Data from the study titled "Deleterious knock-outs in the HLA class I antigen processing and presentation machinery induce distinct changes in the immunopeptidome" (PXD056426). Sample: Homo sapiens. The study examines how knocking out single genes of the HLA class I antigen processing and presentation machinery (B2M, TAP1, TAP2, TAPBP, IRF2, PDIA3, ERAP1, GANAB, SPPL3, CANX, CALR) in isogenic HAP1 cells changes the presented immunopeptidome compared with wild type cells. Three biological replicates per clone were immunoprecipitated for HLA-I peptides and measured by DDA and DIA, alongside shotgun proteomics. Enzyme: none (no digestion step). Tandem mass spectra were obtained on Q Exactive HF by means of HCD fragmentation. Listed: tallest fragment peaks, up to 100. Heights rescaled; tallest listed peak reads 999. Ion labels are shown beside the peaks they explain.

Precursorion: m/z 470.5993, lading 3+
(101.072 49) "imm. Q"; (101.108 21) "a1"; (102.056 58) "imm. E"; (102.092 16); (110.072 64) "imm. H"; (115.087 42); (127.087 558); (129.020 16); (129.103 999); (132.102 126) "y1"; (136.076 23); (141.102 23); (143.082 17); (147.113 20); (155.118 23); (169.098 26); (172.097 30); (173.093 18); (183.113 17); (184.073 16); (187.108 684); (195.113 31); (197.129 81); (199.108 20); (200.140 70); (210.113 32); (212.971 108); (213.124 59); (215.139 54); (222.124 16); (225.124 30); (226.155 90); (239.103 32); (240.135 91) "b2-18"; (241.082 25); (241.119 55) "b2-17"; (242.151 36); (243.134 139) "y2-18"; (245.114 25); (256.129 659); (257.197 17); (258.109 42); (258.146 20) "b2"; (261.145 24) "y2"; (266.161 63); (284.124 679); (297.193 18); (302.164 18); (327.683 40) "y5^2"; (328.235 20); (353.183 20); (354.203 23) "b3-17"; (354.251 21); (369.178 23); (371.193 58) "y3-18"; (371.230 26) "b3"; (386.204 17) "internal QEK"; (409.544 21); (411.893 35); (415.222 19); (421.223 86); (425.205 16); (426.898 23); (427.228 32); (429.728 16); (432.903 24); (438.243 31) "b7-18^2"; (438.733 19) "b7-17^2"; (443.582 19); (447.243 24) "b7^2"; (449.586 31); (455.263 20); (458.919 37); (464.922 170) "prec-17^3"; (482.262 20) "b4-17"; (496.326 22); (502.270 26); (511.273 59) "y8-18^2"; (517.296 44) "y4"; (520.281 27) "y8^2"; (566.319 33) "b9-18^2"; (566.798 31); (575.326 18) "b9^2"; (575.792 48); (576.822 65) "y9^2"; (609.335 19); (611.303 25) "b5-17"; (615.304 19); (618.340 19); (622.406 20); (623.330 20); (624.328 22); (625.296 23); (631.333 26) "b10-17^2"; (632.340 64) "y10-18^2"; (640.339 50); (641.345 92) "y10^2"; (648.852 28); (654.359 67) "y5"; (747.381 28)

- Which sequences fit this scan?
  KELQEKHKQEL 99%

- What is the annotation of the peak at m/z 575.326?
  m/z 575.326 represents b9^2, namely the first 9 residues (KELQEKHKQ), charge 2+.

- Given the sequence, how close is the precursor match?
  The calculated m/z is 470.5964, so the error is +6.1 ppm.

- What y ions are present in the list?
  y1, y2, y4, y5, y8, y9 and y10.